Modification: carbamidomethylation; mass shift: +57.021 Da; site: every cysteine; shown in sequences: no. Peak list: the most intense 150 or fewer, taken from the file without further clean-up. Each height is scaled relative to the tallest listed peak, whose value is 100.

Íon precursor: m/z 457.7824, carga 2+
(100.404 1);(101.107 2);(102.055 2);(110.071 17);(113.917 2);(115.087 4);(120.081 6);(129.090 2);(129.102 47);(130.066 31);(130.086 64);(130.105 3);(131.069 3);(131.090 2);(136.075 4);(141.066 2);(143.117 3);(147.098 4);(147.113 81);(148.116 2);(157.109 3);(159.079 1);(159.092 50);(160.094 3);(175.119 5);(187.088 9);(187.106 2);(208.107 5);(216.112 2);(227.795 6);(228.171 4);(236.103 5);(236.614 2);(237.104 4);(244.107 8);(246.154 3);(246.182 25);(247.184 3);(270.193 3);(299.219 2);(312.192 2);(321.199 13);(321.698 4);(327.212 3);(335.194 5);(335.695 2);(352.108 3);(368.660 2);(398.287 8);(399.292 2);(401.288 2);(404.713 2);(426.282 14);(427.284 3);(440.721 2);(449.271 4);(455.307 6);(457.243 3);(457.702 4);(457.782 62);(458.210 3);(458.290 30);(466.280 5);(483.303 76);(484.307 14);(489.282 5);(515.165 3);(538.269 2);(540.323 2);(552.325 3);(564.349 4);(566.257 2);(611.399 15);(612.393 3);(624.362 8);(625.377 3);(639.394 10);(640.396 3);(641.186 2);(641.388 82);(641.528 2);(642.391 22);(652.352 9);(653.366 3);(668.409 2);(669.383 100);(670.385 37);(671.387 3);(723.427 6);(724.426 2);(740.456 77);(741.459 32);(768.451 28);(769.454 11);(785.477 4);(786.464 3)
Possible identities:
1. RGLVGWVK (0.98)
Modifications: none | Chemical formula: C43H71N13O9 | Monoisotopic mass: 913.5498 Da | Organism: Mus musculus
Fragment assignments: immonium K at 101.107, y1-H2O at 129.102, y1-NH3 at 130.086, y1-H2O iso1 at 130.105, y1-NH3 iso1 at 131.090, y1 at 147.113, y1 iso1 at 148.116, immonium W at 159.092, immonium W iso1 at 160.094, internal GW-CO at 216.112, y2-H2O at 228.171, internal GW at 244.107, y2 at 246.182, y2 iso1 at 247.184, a3 at 299.219, b3 at 327.212, b6²⁺ at 335.194, b6²⁺ iso1 at 335.695, a4 at 398.287, a4 iso1 at 399.292, b4 at 426.282, b4 iso1 at 427.284, precursor-NH3²⁺ at 449.271, a5 at 455.307, precursor²⁺ at 457.782, b5-NH3 at 466.280, b5 at 483.303, b5 iso1 at 484.307, y4 at 489.282, a6 at 641.388, a6 iso1 at 642.391, b6-NH3 at 652.352, b6 at 669.383, b6 iso1 at 670.385, b6 iso2 at 671.387, a7 at 740.456, a7 iso1 at 741.459, b7 at 768.451, b7 iso1 at 769.454

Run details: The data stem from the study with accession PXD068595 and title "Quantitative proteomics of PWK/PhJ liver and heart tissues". Sampled organism(s): Mus musculus. The protease used was trypsin. Instrument: Orbitrap Exploris 480 (fragmentation by HCD).